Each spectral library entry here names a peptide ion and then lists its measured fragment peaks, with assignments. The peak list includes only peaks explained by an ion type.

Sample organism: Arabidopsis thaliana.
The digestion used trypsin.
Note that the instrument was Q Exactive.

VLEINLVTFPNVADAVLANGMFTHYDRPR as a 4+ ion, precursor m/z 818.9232
185.16/15 "a(2)"
212.10/24 "int PN"
213.16/18 "b(2)"
228.13/9 "int IN"
311.17/11 "int PNV"
342.20/14 "b(3)"
428.27/16 "y(3)"
569.33/12 "b(5)"
640.30/21 "y(10) 2+"
682.42/14 "b(6)"
732.84/13 "y(12) 2+"
733.34/21 "y(12) 2+ isotope"
748.70/30 "y(20) 3+"
789.38/46 "y(13) 2+"
797.72/10 "y(21) 3+"
838.91/36 "y(14) 2+"
931.94/77 "y(16) 2+"
967.46/100 "y(17) 2+"
1011.57/11 "b(9)-H2O"
1017.00/29 "y(18) 2+"
1074.51/19 "y(8)-NH3"
1114.04/10 "y(20)-NH3 2+"
1122.54/98 "y(20) 2+"
1246.60/32 "y(22) 2+"
Confidence in the match: 99%

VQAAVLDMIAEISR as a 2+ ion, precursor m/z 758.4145
175.12/9 "y(1)"
211.11/12 "b(2)-NH3"
215.14/21 "int EI-CO"
225.12/5 "int EI-H2O"
228.13/44 "b(2)"
242.15/13 "int AAV"
243.13/22 "int EI"
271.14/6 "int QAA"
299.17/29 "b(3)"
353.18/8 "b(4)-NH3"
370.21/21 "b(4)"
375.24/6 "y(3)"
469.27/5 "b(5)"
504.28/6 "y(4)"
575.31/15 "y(5)"
688.39/9 "y(6)"
819.44/33 "y(7)"
934.46/54 "y(8)"
1047.55/94 "y(9)"
1146.61/50 "y(10)"
1217.66/44 "y(11)"
1288.69/100 "y(12)"
Confidence in the match: 99%